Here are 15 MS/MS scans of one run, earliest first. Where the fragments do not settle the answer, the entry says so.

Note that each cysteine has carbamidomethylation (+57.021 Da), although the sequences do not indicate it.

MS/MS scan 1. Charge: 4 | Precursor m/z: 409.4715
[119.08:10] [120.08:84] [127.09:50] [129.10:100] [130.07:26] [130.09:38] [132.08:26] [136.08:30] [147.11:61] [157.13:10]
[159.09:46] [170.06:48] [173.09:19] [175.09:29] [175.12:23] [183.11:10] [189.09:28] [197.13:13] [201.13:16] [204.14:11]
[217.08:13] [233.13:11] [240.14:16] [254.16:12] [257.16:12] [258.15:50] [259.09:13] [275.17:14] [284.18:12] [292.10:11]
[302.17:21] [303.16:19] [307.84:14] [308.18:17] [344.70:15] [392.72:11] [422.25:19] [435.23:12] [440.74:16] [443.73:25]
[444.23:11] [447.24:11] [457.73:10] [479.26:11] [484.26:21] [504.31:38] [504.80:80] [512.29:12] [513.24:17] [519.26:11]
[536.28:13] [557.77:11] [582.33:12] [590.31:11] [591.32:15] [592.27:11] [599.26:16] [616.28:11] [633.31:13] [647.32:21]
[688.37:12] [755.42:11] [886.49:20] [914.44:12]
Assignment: KKELEEEVNNFQK
ID confidence: probable, 90%
Lower-ranked matches: none
Elemental formula: C71H115N19O25 | Theoretical neutral mass: 1633.8312 Da | Precursor mass error: +15.7 ppm | Source protein: Septin-11 (SEPTIN11, Q9NVA2) | Neutral mass: 1633.857 Da
Ion assignments: 120.08: F immonium; 129.10: b2++; 130.09: y1-NH3+; 147.11: y1+; 257.16: y2-H2O+; 258.15: y2-NH3+; 275.17: y2+; 422.25: y3+; 435.23: b7-NH3++; 443.73: b7++; 484.26: b8-H2O++; 519.26: y4-NH3+; 536.28: y4+; 633.31: y5-NH3+

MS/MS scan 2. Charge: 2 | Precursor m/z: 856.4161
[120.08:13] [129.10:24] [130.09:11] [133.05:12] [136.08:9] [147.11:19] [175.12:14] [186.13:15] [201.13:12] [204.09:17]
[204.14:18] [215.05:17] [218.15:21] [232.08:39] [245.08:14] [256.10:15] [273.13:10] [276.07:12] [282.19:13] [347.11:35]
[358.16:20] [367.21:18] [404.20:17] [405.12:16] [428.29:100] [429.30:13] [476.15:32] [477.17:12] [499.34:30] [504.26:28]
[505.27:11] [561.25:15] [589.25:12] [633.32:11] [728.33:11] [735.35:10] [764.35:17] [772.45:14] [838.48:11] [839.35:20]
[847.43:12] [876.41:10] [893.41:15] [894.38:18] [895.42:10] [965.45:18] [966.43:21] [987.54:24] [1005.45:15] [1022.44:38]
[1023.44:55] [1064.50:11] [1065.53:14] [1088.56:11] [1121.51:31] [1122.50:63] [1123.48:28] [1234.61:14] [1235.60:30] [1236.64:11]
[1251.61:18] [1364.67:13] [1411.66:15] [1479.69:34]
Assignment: KAKECMAGTSGSEEVK
ID confidence: probable, 90%
Lower-ranked matches: none
Elemental formula: C68H118N20O27S2 | Theoretical neutral mass: 1710.7917 Da | Precursor mass error: +15.2 ppm | Source protein: Kinectin (KTN1, Q86UP2) | Neutral mass: 1710.818 Da
Ion assignments: 147.11: y1+; 504.26: y4+; 561.25: b11++; 735.35: y7+; 876.41: b8+; 893.41: y9+; 1064.50: b10+; 1121.51: b11+

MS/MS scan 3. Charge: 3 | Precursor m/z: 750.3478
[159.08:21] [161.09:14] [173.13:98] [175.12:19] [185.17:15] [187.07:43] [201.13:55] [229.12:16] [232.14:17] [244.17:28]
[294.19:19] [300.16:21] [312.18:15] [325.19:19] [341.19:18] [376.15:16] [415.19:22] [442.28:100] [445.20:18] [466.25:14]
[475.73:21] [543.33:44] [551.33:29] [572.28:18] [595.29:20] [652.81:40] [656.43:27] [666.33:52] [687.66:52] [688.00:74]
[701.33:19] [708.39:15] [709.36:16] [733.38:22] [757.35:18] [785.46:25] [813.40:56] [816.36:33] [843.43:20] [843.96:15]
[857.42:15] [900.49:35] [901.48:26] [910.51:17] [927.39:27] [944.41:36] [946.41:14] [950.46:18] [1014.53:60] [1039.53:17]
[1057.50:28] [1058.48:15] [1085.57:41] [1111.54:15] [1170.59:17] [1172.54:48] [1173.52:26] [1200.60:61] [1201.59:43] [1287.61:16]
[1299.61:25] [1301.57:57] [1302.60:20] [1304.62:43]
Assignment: TSPYDHMLPGAEHFAEYAGR
ID confidence: probable, 90%
Lower-ranked matches: none
Elemental formula: C100H141N27O31S | Theoretical neutral mass: 2248.0008 Da | Precursor mass error: +9.2 ppm | Source protein: 3-mercaptopyruvate sulfurtransferase (MPST, P25325) | Neutral mass: 2248.022 Da
Ion assignments: 161.09: a2+; 175.12: y1+; 232.14: y2+; 466.25: y4+; 475.73: y8++; 595.29: y5+; 652.81: y12++; 666.33: y6+; 709.36: y13++; 813.40: y7+; 950.46: y8+; 1304.62: y12+

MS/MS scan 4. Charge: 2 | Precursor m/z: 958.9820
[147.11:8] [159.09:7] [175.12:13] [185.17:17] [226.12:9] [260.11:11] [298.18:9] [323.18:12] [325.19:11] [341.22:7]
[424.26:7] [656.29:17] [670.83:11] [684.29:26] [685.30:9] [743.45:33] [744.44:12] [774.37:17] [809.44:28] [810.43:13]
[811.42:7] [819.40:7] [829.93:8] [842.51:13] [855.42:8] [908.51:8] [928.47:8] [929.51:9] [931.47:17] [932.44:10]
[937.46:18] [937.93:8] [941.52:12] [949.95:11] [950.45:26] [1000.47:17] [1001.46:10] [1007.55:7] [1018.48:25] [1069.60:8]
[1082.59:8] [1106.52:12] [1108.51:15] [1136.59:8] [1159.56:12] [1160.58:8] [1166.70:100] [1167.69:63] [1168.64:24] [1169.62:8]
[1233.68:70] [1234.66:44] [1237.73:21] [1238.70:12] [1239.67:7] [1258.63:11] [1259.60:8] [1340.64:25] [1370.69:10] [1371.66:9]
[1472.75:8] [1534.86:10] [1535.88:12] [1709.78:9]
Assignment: MQTADHPEVVPFLYNR
ID confidence: probable, 90%
Lower-ranked matches: none
Elemental formula: C86H129N23O25S | Theoretical neutral mass: 1915.9251 Da | Precursor mass error: +12.7 ppm | Source protein: Death domain-associated protein 6 (DAXX, Q9UER7) | Neutral mass: 1915.949 Da
Ion assignments: 175.12: y1+; 260.11: b2+; 656.29: a6+; 684.29: b6+; 809.44: y6+; 908.51: y7+; 949.95: p-H2O++; 950.45: p-NH3++; 1007.55: y8+; 1108.51: b10+; 1233.68: y10+

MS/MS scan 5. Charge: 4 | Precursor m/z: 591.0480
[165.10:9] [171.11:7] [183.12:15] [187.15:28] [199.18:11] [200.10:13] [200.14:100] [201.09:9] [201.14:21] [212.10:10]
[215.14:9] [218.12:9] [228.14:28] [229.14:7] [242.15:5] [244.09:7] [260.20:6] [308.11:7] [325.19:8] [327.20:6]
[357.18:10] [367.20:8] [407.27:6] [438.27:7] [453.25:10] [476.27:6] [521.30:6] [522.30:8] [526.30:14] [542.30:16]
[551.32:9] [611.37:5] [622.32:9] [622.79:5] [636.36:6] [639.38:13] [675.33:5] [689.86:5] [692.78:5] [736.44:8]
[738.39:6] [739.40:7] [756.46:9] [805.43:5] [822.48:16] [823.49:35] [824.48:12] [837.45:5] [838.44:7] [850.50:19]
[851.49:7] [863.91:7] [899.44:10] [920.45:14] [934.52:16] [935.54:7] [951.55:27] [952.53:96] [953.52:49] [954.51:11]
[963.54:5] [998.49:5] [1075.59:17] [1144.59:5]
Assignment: TIFCLTCSPHHEDLVAIGYK
ID confidence: probable, 90%
Lower-ranked matches: none
Elemental formula: C105H161N27O31S2 | Theoretical neutral mass: 2360.1293 Da | Precursor mass error: +14.2 ppm | Source protein: Gem-associated protein 5 (GEMIN5, Q8TEQ6) | Neutral mass: 2360.163 Da
Ion assignments: 187.15: a2+; 215.14: b2+; 367.20: y3+; 551.32: y5+; 689.86: y12++; 863.91: y15++; 920.45: y16++; 1144.59: y10+

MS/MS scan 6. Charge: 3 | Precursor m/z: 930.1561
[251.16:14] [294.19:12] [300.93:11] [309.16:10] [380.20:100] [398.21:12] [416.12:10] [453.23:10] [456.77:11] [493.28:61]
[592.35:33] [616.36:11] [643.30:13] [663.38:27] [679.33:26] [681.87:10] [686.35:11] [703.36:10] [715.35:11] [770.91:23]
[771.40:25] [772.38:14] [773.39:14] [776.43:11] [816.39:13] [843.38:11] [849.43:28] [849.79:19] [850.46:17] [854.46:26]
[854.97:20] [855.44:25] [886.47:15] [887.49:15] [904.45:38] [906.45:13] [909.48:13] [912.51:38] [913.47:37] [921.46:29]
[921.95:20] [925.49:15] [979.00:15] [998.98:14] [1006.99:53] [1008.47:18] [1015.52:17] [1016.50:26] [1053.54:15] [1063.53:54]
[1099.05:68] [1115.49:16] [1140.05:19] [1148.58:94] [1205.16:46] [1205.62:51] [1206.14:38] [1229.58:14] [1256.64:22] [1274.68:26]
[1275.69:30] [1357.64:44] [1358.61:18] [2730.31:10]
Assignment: [Acetyl]-SIHIVALGNEGDTFHQDNRPSGLIR
ID confidence: probable, 90%
Lower-ranked matches: none
Elemental formula: C120H190N38O39 | Theoretical neutral mass: 2787.4052 Da | Precursor mass error: +14.8 ppm | Source protein: Rho-related BTB domain-containing protein 3 (RHOBTB3, O94955) | Neutral mass: 2787.446 Da
Ion assignments: 380.20: b3+; 456.77: y8++; 493.28: b4+; 592.35: b5+; 663.38: b6+; 770.91: y13++; 771.40: y13++ isotope; 849.43: y23+++; 921.46: y16++; 1006.99: y18++; 1063.53: y19++; 1099.05: y20++; 1140.05: y21-NH3++; 1148.58: y21++; 1274.68: y11-H2O+

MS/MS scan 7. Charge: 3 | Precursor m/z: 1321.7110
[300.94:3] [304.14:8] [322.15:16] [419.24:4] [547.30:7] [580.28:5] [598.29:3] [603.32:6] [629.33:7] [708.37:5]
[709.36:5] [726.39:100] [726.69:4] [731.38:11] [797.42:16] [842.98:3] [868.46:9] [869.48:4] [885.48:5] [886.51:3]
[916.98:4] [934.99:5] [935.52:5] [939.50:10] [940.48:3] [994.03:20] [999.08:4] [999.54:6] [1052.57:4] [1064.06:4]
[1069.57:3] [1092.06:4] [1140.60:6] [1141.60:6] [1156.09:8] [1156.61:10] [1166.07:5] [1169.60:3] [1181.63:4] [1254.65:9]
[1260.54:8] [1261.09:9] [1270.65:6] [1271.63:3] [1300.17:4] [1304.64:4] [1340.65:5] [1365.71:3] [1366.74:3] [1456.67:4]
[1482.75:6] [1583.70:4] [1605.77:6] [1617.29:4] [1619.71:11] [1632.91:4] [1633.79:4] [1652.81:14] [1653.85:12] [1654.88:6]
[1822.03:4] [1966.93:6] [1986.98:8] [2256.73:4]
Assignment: SPHPAIQPLQAPQPAVHVQGQEPLTASMLAAAPPQEQK
ID confidence: probable, 90%
Lower-ranked matches: none
Elemental formula: C175H280N50O53S | Theoretical neutral mass: 3962.0473 Da | Precursor mass error: +16.1 ppm | Source protein: Polyadenylate-binding protein 4 (PABPC4, Q13310) | Neutral mass: 3962.111 Da
Ion assignments: 304.14: b3-H2O+; 322.15: b3+; 419.24: HPAI internal; 603.32: b6+; 629.33: y5+; 708.37: y6-H2O+; 709.36: y6-NH3+; 726.39: y6+; 731.38: b7+; 797.42: y7+; 868.46: y8+; 885.48: b17++; 934.99: b18++; 939.50: y9+; 1052.57: y10+; 1069.57: b10+; 1140.60: b11+; 1141.60: b11+ isotope; 1156.09: b22++; 1166.07: y22++; 1270.65: y12+; 1365.71: b13+; 1632.91: b16+

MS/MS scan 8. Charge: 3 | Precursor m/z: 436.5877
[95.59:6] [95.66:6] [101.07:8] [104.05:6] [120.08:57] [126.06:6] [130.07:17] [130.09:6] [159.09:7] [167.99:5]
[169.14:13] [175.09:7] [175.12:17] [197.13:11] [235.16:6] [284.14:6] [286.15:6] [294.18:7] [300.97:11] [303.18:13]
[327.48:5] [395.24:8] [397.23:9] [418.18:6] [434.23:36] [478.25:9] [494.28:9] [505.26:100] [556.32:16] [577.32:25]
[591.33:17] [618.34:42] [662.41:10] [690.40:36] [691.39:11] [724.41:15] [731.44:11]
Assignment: VPPPWLIAMQR
ID confidence: secure, 99%
Lower-ranked matches: none
Elemental formula: C62H98N16O13S | Theoretical neutral mass: 1306.7220 Da | Precursor mass error: +14.7 ppm | Source protein: Splicing factor 3B subunit 2 (SF3B2, Q13435) | Neutral mass: 1306.741 Da
Ion assignments: 101.07: Q immonium; 104.05: M immonium; 159.09: W immonium; 169.14: a2+; 175.12: y1+; 197.13: b2+; 284.14: PW internal; 286.15: y2-NH3+; 294.18: b3+; 303.18: y2+; 434.23: y3+; 478.25: PPPW internal; 494.28: PPWL internal; 505.26: y4+; 556.32: y9++; 577.32: b5+; 591.33: PPPWL internal; 618.34: y5+; 662.41: a6+; 690.40: b6+; 731.44: y6+

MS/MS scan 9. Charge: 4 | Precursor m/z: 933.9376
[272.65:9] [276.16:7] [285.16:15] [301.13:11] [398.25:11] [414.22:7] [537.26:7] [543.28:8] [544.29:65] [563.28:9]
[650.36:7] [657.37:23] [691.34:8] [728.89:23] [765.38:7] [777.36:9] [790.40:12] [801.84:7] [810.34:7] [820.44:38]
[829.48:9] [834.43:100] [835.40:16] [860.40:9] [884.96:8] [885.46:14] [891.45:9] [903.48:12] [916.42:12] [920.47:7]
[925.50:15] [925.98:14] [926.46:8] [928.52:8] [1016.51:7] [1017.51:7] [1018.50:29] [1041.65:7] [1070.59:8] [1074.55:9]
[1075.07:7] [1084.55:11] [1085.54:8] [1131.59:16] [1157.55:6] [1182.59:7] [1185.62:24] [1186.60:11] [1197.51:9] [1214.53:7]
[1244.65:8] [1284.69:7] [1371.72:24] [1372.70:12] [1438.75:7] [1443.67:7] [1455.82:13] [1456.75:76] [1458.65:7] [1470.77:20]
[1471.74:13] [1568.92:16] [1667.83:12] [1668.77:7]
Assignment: QGMSHGELSSEAYNQVWEECYSQVLYLPGQSR
ID confidence: uncertain, 60%
Lower-ranked matches: none
Neutral mass: 3731.721 Da
Ion assignments: 272.65: y5++; 544.29: y5+; 657.37: y6+; 801.84: b15-NH3++; 810.34: b15++; 820.44: y7+; 1197.51: b12-NH3+; 1214.53: b12+

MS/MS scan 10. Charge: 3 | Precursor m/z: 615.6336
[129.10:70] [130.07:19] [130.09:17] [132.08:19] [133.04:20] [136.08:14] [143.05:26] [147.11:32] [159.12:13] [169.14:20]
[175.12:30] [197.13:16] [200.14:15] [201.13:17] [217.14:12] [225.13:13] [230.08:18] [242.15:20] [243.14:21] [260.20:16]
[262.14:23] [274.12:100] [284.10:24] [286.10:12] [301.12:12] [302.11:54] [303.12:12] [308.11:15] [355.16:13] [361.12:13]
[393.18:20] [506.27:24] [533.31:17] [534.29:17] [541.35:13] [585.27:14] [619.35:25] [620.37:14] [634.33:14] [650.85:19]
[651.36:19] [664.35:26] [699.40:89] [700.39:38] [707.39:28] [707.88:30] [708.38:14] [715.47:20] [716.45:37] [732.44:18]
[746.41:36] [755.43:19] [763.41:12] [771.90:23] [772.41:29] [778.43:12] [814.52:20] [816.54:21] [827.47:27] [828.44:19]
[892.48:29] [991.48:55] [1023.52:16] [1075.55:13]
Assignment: SGTFCLADTCLLLMDK
ID confidence: probable, 90%
Lower-ranked matches: none
Elemental formula: C78H129N19O26S3 | Theoretical neutral mass: 1843.8518 Da | Precursor mass error: +14.7 ppm | Source protein: Tyrosine-protein phosphatase non-receptor type 1 (PTPN1, P18031) | Neutral mass: 1843.879 Da
Ion assignments: 129.10: y1-H2O+; 130.09: y1-NH3+; 133.04: C(cam) immonium; 147.11: y1+; 262.14: y2+; 393.18: b4+; 506.27: y4+; 619.35: y5+; 732.44: y6+; 892.48: y7+

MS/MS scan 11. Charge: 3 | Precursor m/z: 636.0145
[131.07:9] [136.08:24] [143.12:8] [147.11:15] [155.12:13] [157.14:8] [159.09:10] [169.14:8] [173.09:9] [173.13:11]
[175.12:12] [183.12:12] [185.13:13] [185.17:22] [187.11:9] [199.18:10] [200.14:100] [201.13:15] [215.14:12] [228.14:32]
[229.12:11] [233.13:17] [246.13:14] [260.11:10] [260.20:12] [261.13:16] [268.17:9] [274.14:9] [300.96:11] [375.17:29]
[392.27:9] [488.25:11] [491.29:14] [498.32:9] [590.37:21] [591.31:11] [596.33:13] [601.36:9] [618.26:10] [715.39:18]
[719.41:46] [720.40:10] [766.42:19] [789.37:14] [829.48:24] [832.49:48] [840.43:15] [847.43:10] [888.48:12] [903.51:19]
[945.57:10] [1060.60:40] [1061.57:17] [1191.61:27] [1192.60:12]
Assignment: NIM[Oxidation]INLMDILEVDTKK
ID confidence: secure, 99%
Lower-ranked matches: none
Elemental formula: C82H144N20O27S2 | Theoretical neutral mass: 1904.9951 Da | Precursor mass error: +13.9 ppm | Source protein: Delta(24)-sterol reductase (DHCR24, Q15392) | Neutral mass: 1905.022 Da
Ion assignments: 147.11: y1+; 200.14: a2+; 228.14: b2+; 375.17: b3+; 488.25: b4+; 491.29: y4+; 596.33: y10++; 715.39: b6+; 719.41: y6+; 766.42: y13++; 832.49: y7+; 945.57: y8+; 1060.60: y9+

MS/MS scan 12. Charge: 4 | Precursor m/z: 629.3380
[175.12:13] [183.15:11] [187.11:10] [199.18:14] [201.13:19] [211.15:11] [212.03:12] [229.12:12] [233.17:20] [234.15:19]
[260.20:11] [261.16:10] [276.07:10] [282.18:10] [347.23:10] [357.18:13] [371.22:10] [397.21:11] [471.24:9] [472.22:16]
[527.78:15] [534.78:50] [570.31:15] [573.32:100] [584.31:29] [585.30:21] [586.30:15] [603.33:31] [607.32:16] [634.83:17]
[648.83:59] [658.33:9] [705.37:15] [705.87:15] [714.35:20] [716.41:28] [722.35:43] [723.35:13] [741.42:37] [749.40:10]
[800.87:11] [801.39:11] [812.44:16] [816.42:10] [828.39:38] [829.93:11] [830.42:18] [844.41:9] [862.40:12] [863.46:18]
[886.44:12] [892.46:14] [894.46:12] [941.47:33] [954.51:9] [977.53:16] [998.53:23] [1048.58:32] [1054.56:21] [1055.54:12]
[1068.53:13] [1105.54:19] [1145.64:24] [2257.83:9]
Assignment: LGADVTAVEFLGHVGGVGIDMEISK
ID confidence: probable, 90%
Lower-ranked matches: none
Elemental formula: C111H180N28O36S | Theoretical neutral mass: 2513.2836 Da | Precursor mass error: +15.6 ppm | Source protein: Dihydrolipoyl dehydrogenase, mitochondrial (DLD, P09622) | Neutral mass: 2513.323 Da
Ion assignments: 234.15: y2+; 347.23: y3+; 357.18: b4+; 607.32: y5+; 705.37: b14++; 705.87: b14++ isotope; 722.35: y6+; 829.93: y16++; 892.46: y8+; 894.46: y17++; 954.51: b20++; 1105.54: y11+

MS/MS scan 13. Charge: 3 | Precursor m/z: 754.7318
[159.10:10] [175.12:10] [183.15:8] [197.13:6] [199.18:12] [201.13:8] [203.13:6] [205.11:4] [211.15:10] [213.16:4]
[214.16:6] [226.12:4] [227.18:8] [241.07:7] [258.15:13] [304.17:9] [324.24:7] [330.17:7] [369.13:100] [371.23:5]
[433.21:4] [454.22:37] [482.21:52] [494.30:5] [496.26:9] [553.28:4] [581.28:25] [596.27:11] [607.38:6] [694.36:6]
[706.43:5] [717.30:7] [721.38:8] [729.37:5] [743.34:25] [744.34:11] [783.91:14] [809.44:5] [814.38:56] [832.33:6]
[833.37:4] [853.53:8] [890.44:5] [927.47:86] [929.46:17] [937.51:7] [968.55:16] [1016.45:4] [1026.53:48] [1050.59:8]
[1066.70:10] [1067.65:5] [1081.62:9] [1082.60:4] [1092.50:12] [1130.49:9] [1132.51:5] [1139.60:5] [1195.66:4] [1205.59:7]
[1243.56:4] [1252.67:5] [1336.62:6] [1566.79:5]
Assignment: TGVLILSELMIYCLEHNEK
ID confidence: probable, 90%
Lower-ranked matches: none
Elemental formula: C100H164N24O31S2 | Theoretical neutral mass: 2261.1436 Da | Precursor mass error: +13.2 ppm | Source protein: Tyrosine-protein phosphatase non-receptor type 14 (PTPN14, Q15678) | Neutral mass: 2261.174 Da
Ion assignments: 258.15: b3+; 371.23: b4+; 833.37: y13++; 1092.50: y8+; 1205.59: y9+; 1336.62: y10+

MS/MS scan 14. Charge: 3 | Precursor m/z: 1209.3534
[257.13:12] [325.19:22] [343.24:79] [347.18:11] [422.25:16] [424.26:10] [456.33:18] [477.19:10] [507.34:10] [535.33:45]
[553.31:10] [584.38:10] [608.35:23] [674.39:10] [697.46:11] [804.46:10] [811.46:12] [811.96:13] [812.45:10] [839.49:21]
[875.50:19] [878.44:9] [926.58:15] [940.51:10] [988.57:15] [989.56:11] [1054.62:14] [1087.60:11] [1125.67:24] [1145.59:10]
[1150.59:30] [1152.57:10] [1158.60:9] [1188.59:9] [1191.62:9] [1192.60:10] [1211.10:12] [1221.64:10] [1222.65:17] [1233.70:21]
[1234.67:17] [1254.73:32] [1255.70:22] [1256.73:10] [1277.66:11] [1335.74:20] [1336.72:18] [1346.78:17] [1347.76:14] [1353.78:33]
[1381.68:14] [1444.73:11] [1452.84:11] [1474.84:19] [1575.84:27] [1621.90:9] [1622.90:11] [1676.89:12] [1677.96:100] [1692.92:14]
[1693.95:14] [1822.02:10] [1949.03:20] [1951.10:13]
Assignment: LPPAGVPTAALSSALQFAQQPQVVEAQTQLQIPVK
ID confidence: secure, 98%
Lower-ranked matches: none
Elemental formula: C164H269N43O49 | Theoretical neutral mass: 3624.9879 Da | Precursor mass error: +13.9 ppm | Source protein: E1A-binding protein p400 (EP400, Q96L91) | Neutral mass: 3625.038 Da
Ion assignments: 325.19: PQV internal; 343.24: y3+; 347.18: QFA internal; 424.26: PQVV internal; 456.33: y4+; 535.33: b6+; 584.38: y5+; 697.46: y6+; 804.46: b9+; 839.49: y15++; 875.50: b10+; 926.58: y8+; 988.57: b11+; 1054.62: y9+; 1125.67: y10+; 1233.70: b14+; 1254.73: y11+; 1335.74: y12-H2O+; 1336.72: y12-NH3+; 1346.78: b15+; 1353.78: y12+; 1452.84: y13+; 1474.84: b16+; 1621.90: b17+; 1622.90: b17+ isotope; 1677.96: y15+; 1692.92: b18+; 1949.03: b20+

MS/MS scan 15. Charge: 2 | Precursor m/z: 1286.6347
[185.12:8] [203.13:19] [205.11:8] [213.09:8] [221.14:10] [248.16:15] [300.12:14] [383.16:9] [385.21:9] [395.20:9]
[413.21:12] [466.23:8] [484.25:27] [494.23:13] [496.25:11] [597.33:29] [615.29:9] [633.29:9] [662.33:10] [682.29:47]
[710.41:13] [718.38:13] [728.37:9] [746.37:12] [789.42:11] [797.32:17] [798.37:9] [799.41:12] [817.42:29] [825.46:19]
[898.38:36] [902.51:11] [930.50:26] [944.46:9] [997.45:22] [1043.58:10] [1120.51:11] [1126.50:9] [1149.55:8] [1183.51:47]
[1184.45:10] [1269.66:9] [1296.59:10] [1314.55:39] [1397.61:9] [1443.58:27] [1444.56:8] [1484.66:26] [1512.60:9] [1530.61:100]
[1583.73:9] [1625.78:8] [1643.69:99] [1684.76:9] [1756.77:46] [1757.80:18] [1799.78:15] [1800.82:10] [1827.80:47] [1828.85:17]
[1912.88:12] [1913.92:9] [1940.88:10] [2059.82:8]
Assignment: QAAELFLDTVSTFTSYELMDYK
ID confidence: probable, 90%
Lower-ranked matches: none
Elemental formula: C117H174N24O39S | Theoretical neutral mass: 2571.2091 Da | Precursor mass error: +17.8 ppm | Source protein: 26S proteasome non-ATPase regulatory subunit 6 (PSMD6, Q15008) | Neutral mass: 2571.255 Da
Ion assignments: 383.16: b4-NH3+; 496.25: b5-NH3+; 798.37: y6+; 1296.59: y10+; 1397.61: y11+; 1484.66: y12+; 1583.73: y13+; 1684.76: y14+; 1757.80: b16-NH3+; 1799.78: y15+; 1912.88: y16+

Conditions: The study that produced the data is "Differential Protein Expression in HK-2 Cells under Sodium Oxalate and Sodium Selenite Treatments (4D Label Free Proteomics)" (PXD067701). Derived from Homo sapiens. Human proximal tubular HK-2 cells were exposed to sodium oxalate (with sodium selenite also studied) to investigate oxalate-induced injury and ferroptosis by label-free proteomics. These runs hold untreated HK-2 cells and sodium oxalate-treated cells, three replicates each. The sample: strain: HK-2; material: cells. The digesting enzyme was trypsin. Spectra were recorded on Q Exactive using HCD fragmentation.